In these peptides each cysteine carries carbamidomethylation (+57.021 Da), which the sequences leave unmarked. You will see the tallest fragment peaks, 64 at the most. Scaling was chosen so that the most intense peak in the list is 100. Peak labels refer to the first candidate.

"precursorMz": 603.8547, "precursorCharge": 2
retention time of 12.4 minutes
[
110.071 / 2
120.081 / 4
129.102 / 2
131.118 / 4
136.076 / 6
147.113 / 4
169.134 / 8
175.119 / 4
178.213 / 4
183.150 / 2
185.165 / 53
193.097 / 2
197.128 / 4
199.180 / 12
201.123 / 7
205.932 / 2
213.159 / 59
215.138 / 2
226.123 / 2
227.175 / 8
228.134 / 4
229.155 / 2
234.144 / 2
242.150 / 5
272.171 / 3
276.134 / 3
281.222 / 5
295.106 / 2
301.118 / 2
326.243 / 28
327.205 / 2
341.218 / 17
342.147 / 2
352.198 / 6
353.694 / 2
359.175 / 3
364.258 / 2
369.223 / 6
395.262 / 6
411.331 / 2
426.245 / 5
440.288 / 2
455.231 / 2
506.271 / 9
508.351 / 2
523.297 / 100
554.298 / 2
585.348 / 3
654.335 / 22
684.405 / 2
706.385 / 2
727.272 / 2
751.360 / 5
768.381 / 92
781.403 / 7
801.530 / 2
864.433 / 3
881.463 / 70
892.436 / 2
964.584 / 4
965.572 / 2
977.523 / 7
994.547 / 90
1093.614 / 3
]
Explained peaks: 175.119 (y(1)), 185.165 (a(2)), 199.180 (LL-CO internal), 213.159 (b(2)), 227.175 (LL internal), 228.134 (LN internal), 272.171 (y(2)), 326.243 (b(3)), 341.218 (LLN internal), 352.198 (y(3)-NH3), 359.175 (LNM internal), 369.223 (y(3)), 426.245 (y(4)), 440.288 (VLLN internal), 506.271 (y(5)-NH3), 523.297 (y(5)), 654.335 (y(6)), 684.405 (b(6)), 751.360 (y(7)-NH3), 768.381 (y(7)), 864.433 (y(8)-NH3), 881.463 (y(8)), 977.523 (y(9)-NH3), 994.547 (y(9)), 1093.614 (y(10))
Proposed peptide: LVLLNMPGPPR
Estimated confidence: firm
Modified residues: none
Chemical formula: C55H95N15O13S
Calculated mass: 1205.6954 Da
Explained intensity: 83%
Bond coverage: 10 of 10
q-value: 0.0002
Measured neutral mass: 1205.695 Da
Residues whose order the peaks leave open: none

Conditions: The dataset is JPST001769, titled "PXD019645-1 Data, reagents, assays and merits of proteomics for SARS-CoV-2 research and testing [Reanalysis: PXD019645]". The protease here was trypsin. Instrument: Orbitrap Fusion Lumos.